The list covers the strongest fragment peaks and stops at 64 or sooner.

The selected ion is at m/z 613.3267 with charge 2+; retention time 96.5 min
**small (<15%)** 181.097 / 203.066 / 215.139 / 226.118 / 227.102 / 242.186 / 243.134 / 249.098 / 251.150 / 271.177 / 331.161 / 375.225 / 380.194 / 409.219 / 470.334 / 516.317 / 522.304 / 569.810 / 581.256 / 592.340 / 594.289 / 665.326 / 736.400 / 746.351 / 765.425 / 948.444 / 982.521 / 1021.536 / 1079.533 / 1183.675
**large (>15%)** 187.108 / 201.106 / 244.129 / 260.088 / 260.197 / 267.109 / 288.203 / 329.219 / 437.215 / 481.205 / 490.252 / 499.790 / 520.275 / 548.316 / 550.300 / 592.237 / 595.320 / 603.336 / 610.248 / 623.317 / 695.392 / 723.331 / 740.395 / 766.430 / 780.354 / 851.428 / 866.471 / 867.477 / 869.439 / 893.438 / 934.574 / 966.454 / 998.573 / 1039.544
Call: SVGIEHIDDIK (prob. 99%)
Molecular formula: C53H88N14O19; Theoretical neutral mass: 1224.6350 Da; Precursor error: +3.1 ppm; Explained intensity: 57%; Backbone bonds with an ion: 10 of 10; From protein: O-acetylhomoserine (Thiol)-lyase (cysD, Q8KES8); Observed mass: 1224.639 Da; Peptide ends: one end was not made by the enzyme
Matched peaks: 187.11 = b(2); 215.14 = int. IE-CO; 226.12 = b(3)-H2O; 242.19 = y(2)-H2O; 243.13 = int. IE; 244.13 = b(3); 249.10 = int. EH-H2O; 251.15 = int. HI; 260.20 = y(2); 267.11 = int. EH; 375.23 = y(3); 380.19 = int. IEH; 437.22 = int. GIEH; 481.21 = int. HIDD; 490.25 = y(4); 520.28 = y(9)++; 569.81 = y(10)++; 595.32 = a(6); 603.34 = y(5); 623.32 = b(6); 736.40 = b(7); 740.40 = y(6); 851.43 = b(8); 869.44 = y(7); 948.44 = b(9)-H2O; 966.45 = b(9); 982.52 = y(8); 1021.54 = y(9)-H2O; 1039.54 = y(9); 1079.53 = b(10)

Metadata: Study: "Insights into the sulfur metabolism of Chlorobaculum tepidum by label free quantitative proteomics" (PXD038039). The sample was obtained from Chlorobaculum tepidum TLS. Conditions of this sample: material: whole cell lysate; time: 40 hours post incubation. The proteins were cleaved with trypsin. Precursor fragmentation: HCD.